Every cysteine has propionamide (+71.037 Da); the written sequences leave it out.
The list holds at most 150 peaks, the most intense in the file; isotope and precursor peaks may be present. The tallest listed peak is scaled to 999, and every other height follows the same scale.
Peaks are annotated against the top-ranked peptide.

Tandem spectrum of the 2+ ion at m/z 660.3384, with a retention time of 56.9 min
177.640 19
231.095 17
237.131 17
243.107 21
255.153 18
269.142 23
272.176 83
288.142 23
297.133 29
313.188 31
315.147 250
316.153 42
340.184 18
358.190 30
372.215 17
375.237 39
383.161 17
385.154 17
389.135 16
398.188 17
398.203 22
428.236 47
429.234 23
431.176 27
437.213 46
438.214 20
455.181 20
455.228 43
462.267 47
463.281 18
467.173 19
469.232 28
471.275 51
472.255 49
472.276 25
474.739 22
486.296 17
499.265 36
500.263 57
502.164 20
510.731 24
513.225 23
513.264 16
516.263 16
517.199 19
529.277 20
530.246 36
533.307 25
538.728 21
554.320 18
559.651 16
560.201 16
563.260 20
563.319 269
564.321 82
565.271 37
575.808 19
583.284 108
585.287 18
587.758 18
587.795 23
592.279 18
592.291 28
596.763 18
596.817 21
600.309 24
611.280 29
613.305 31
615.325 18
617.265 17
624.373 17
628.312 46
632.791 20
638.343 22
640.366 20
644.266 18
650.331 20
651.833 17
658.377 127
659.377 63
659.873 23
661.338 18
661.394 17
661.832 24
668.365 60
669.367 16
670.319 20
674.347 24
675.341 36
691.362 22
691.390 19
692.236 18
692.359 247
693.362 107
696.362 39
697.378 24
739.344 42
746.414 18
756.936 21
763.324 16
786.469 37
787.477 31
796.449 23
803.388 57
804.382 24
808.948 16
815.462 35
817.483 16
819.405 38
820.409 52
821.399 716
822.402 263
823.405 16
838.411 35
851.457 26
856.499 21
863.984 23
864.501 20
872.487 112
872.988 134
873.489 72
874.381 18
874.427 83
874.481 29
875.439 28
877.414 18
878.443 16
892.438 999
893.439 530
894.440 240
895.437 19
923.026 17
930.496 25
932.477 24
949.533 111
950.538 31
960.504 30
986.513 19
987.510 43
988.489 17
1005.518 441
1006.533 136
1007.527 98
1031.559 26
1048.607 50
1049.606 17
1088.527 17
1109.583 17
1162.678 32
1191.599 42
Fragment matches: 892.44 y8 | 821.40 y7 | 893.44 y8 iso1 | 1005.52 y9 | 563.32 y5 | 822.40 y7 iso1 | 315.15 b3 | 692.36 y6 | 894.44 y8 iso2 | 693.36 y6 iso1 | 874.43 y8-H2O | 564.32 y5 iso1 | 803.39 y7-H2O | 471.28 a5 | 462.27 y4 | 428.24 b4 | 628.31 b6 | 987.51 y9-H2O | 316.15 b3 iso1 | 739.34 b7-H2O | 1191.60 y10 | 375.24 y3 | 499.27 b5 | 675.34 y6-NH3 | 297.13 b3-H2O | 431.18 AEET internal | 472.28 a5 iso1 | 674.35 y6-H2O | 587.80 y10-NH3++ | 895.44 y8 iso3 | 651.83 parent-NH3++ | 988.49 y9-NH3 | 823.41 y7 iso2
First choice: GAWLAEETSSLR [0.99]
Molecular formula: C57H90N16O20; Calculated mass: 1318.6517 Da; Cleavages seen: 8 of 11; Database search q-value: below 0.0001; Species: Homo sapiens; Observed mass: 1318.662 Da; Peptide ends: one end was not made by the enzyme

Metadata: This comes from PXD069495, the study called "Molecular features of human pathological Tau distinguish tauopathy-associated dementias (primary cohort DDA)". This sample is of Homo sapiens origin. Sample details: material: cerebral cortex; clinical group: Alzheimer disease; extract: sarkosyl-insoluble fraction. Digestion was done with trypsin. Acquired on timsTOF Pro.